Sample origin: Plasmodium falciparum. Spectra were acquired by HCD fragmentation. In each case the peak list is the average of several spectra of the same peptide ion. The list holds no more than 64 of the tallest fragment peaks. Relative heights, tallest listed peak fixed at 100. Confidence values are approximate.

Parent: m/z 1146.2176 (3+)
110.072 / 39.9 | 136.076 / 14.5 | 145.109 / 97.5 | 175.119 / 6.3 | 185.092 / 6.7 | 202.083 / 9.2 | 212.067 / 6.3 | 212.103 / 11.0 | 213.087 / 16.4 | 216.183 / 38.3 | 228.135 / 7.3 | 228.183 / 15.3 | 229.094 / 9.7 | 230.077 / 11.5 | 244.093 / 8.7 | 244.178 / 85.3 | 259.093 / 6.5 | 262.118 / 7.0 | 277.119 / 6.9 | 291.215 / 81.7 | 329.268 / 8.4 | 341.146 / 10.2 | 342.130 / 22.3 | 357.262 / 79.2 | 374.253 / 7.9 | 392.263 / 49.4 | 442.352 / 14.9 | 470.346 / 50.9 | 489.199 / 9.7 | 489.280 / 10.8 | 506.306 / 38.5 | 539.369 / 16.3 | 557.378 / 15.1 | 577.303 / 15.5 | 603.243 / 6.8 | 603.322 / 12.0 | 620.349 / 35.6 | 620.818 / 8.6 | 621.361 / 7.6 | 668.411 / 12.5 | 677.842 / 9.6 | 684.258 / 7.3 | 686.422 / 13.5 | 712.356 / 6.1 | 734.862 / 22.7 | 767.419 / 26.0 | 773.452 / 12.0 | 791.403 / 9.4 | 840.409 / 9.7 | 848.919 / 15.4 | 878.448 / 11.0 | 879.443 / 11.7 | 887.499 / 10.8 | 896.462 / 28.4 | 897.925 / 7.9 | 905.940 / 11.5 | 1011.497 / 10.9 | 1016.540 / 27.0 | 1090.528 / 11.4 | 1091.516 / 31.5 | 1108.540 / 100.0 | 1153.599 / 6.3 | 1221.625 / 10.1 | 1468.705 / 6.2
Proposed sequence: [+144.1021]-VILSESNEHSNNLDNFEEIPDEFNNTK[+144.1021]
Probability correct: 99%
Modified residues: an iTRAQ 4-plex tag on the N-terminus and an iTRAQ 4-plex tag on K27; Bonds covered: 24 of 26
Fragment matches: {"1108.540": "y8", "145.109": "cleaved tag", "244.178": "b1", "291.215": "y1", "357.262": "b2", "470.346": "b3", "392.263": "y2", "110.072": "imm. H", "506.306": "y3", "216.183": "a1", "620.349": "y4", "1091.516": "y8-NH3", "896.462": "y6", "1016.540": "b8", "767.419": "y5", "734.862": "b12(2+)", "342.130": "int. PDE", "213.087": "int. PD", "539.369": "b4-H2O", "577.303": "b9(2+)", "848.919": "b14(2+)", "557.378": "b4", "442.352": "a3", "686.422": "b5", "668.411": "b5-H2O", "773.452": "b6", "603.322": "y4-NH3", "879.443": "y6-NH3", "230.077": "int. DN", "905.940": "b15(2+)", "1090.528": "y8-H2O", "878.448": "y6-H2O", "1011.497": "y7", "489.280": "y3-NH3", "887.499": "b7", "1221.625": "y9", "229.094": "int. NN", "489.199": "int. PDEF", "840.409": "b14-NH3(2+)", "677.842": "b11(2+)", "791.403": "b13(2+)", "202.083": "int. SN", "244.093": "int. NE", "620.818": "b10(2+)", "329.268": "a2", "374.253": "y2-H2O", "621.361": "y4 13C", "228.135": "int. NL", "262.118": "int. NF", "277.119": "int. FE", "603.243": "int. PDEFN", "185.092": "int. PD-CO", "259.093": "int. EE", "1153.599": "b9", "1468.705": "b12"}